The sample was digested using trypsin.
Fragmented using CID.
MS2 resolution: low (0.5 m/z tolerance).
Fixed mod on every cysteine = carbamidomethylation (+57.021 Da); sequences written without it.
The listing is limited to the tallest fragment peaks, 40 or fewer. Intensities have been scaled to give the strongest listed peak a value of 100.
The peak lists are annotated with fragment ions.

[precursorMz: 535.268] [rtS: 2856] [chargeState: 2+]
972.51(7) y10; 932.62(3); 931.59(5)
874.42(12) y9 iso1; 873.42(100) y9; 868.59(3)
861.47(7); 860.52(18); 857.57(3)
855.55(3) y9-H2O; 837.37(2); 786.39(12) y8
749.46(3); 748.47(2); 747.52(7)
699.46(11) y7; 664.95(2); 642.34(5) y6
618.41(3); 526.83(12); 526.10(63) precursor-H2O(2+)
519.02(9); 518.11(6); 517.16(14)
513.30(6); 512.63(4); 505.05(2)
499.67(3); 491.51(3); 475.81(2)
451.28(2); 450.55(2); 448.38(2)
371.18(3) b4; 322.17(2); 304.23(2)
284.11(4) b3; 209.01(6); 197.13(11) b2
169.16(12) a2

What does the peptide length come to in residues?
Its length is 11 residues.

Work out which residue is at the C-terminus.
Lysine (K).

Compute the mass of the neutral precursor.
Evaluating 2 × (m/z − 1.00728) gives 1068.521 Da.

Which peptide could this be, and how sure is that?
1. PVSSGGGFFSK (very strong)

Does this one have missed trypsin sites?
No site was missed.